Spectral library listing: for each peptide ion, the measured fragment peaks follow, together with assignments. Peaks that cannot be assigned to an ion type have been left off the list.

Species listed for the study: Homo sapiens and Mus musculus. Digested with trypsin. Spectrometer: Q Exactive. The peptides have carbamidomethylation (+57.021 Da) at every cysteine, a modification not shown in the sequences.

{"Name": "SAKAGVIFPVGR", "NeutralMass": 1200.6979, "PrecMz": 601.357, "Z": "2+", "peaks": [[84.081, 49, "imm(K-NH3)"], [86.097, 18, "imm(L/I)"], [131.081, 14, "a(2)"], [200.139, 20, "internal AK"], [358.207, 39, "b(4)"], [415.229, 11, "b(5)"], [428.262, 20, "y(4)"], [514.300, 17, "b(6)"], [522.318, 27, "y(10)++"], [575.326, 36, "y(5)"], [688.414, 56, "y(6)"], [787.476, 20, "y(7)"], [844.501, 85, "y(8)"], [915.537, 100, "y(9)"]]}
Match confidence: 99%

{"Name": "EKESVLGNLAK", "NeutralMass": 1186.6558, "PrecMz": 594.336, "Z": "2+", "peaks": [[84.081, 27, "imm(K-NH3)"], [86.097, 22, "imm(L/I)"], [102.055, 7, "a(1)"], [129.102, 100, "y(1)-H2O"], [130.086, 11, "y(1)-NH3"], [147.112, 20, "y(1)"], [200.139, 5, "y(2)-H2O"], [218.149, 15, "y(2)"], [240.134, 60, "b(2)-H2O"], [258.143, 9, "b(2)"], [285.156, 6, "internal LGN"], [331.232, 8, "y(3)"], [369.175, 16, "b(3)-H2O"], [387.187, 16, "b(3)"], [456.209, 6, "b(4)-H2O"], [502.297, 31, "y(5)"], [555.279, 5, "b(5)-H2O"], [585.328, 21, "precursor-H2O++"], [615.381, 34, "y(6)"], [714.450, 14, "y(7)"], [801.481, 36, "y(8)"], [912.509, 7, "y(9)-H2O"], [930.524, 44, "y(9)"]]}
Match confidence: 99%

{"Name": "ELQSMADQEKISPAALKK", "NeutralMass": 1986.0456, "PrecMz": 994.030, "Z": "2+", "peaks": [[147.113, 17, "y(1)"], [215.138, 26, "a(2)"], [275.208, 41, "y(2)"], [388.288, 15, "y(3)"], [459.325, 17, "y(4)"], [627.417, 38, "y(6)"], [714.453, 59, "y(7)"], [765.426, 21, "y(14)++"], [808.928, 24, "y(15)++"], [809.435, 28, "y(15)++ iso1"], [985.024, 56, "precursor-H2O++"], [985.519, 100, "precursor-NH3++"], [1327.765, 29, "y(12)"], [1360.638, 21, "b(12)"], [1398.782, 36, "y(13)"], [1399.795, 38, "y(13) iso1"], [1616.869, 35, "y(15)"]]}
Match confidence: 99%